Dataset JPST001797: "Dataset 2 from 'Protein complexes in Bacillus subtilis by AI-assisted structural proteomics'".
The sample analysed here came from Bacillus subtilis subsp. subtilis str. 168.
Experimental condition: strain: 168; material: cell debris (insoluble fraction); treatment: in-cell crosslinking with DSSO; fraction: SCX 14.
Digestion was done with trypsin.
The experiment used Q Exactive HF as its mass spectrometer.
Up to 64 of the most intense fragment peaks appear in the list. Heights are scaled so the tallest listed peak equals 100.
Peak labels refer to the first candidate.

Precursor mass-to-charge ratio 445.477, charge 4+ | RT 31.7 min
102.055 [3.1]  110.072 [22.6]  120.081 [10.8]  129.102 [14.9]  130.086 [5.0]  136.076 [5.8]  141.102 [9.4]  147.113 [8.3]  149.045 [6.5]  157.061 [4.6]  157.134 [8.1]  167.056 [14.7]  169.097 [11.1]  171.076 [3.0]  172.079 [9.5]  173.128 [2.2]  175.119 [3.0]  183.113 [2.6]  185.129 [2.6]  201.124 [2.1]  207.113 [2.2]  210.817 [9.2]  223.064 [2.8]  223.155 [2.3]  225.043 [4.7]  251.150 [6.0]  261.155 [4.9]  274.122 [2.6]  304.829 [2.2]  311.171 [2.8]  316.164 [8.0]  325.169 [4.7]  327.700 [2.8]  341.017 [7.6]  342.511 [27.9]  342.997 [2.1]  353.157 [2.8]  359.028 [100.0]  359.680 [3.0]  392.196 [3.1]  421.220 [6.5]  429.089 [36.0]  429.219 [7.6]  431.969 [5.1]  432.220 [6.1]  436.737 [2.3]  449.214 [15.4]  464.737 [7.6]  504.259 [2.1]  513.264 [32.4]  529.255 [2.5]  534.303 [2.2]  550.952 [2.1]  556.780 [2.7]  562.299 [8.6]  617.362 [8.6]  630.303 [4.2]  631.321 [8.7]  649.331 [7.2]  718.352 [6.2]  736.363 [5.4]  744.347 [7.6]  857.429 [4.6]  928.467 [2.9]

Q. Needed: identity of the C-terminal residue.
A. Lysine, K.

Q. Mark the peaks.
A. 147.11 [y1] | 261.16 [y2] | 392.20 [y3] | 529.26 [y4] | 630.30 [y5] | 744.35 [y6] | 857.43 [y7] | 429.22 [y7 2+] | 928.47 [y8] | 464.74 [y8 2+] | 513.26 [y9 2+] | 342.51 [y9 3+] | 556.78 [y10 2+] | 129.10 [y1-H2O] | 130.09 [y1-NH3] | 504.26 [y9-H2O 2+] | 449.21 [b4-H2O] | 562.30 [b5-H2O] | 649.33 [b6-H2O] | 325.17 [b6-H2O 2+] | 736.36 [b7-H2O] | 102.06 [a1] | 353.16 [internal NTH] | 110.07 [immonium H]

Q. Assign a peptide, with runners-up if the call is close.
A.
- ESLHLSSPAINTHMNK - 0.99

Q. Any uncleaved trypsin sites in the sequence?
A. It has none.

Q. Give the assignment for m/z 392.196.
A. m/z 392.196: y3, the last 3 residues (MNK), charge 1+.

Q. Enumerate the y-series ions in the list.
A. y1, y2, y3, y4, y5, y6, y7, y8, y9 and y10.